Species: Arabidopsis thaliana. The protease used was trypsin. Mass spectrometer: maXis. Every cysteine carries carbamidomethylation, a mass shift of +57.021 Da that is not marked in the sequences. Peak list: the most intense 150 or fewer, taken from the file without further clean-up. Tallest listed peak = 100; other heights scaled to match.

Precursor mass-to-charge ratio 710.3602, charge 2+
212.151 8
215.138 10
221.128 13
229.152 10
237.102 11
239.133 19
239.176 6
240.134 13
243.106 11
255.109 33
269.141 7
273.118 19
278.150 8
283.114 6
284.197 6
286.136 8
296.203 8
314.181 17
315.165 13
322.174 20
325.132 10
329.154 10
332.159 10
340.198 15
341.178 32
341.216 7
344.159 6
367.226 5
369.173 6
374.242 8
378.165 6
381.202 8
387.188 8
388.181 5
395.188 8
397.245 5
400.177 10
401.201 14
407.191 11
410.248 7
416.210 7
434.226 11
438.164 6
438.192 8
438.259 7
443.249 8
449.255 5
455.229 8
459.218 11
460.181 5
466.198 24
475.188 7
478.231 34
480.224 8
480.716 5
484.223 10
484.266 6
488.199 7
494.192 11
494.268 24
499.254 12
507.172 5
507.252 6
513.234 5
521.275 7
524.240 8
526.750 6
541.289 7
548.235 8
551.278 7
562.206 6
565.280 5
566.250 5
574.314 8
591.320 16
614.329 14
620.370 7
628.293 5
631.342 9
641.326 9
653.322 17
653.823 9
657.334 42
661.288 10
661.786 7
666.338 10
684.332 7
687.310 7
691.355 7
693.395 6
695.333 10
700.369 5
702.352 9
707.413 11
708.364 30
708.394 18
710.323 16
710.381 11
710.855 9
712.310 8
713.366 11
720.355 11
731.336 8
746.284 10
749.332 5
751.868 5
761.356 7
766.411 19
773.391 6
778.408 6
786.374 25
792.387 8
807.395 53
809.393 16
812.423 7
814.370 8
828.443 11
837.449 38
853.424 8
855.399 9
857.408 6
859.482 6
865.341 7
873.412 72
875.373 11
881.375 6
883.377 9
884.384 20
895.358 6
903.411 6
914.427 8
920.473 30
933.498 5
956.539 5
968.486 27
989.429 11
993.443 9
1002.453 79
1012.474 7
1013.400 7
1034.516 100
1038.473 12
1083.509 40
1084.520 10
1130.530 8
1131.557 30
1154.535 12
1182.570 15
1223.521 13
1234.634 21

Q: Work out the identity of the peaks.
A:
b3-H2O	255.109
b3	273.118
y2	278.150
internal-NSI	315.165
internal-INL	341.216
b4-NH3	369.173
y7-H2O++	395.188
internal-SEIA	401.201
y3	407.191
internal-LSEI	443.249
y4	478.231
y10++	574.314
y5	591.320
y12-NH3++	666.338
b7	700.369
y6-H2O	702.352
y6	720.355
y7	807.395
y8	920.473
y9	1034.516
y11	1234.634

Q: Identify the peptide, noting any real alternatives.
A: ANSINLSEIAEMK
Match probability: 0.99
Other contenders: -

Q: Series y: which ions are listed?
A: y2, y3, y4, y5, y6, y7, y8, y9, y10 and y11.

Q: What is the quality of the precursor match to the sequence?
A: A theoretical m/z of 710.3610 puts the error at -1.2 ppm.

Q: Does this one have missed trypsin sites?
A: The peptide contains none.